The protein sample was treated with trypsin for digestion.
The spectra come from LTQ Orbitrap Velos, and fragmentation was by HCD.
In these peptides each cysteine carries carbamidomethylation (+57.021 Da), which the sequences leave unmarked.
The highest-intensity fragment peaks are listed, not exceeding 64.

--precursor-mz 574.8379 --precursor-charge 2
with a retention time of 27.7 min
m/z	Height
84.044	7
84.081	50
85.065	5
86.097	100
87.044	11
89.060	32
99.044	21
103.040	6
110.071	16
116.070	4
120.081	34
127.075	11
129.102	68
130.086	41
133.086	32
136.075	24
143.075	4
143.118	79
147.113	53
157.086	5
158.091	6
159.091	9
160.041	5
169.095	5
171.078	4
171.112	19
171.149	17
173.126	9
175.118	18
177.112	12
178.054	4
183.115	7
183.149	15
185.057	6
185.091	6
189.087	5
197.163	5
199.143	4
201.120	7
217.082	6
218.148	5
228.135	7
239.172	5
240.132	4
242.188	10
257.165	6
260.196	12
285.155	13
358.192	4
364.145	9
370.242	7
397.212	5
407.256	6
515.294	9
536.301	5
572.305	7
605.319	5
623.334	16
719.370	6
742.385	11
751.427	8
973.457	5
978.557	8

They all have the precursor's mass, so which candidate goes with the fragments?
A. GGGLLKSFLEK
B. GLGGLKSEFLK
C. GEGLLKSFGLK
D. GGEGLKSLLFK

Answer: B, GLGGLKSEFLK. The b and y ion matches total 5 for A, 9 for B, 2 for C and 1 for D.

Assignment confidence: 99%
Fragment ions: 84.044 [imm E-H2O], 84.081 [imm K-NH3], 86.097 [imm L/I], 120.081 [imm F], 129.102 [y1-H2O], 130.086 [y1-NH3], 143.118 [a2], 147.113 [y1], 171.112 [b2], 189.087 [internal SE-CO], 217.082 [internal SE], 228.135 [b3], 260.196 [y2], 285.155 [b4], 536.301 [y4], 605.319 [y5-H2O], 623.334 [y5], 751.427 [y6], 978.557 [y9]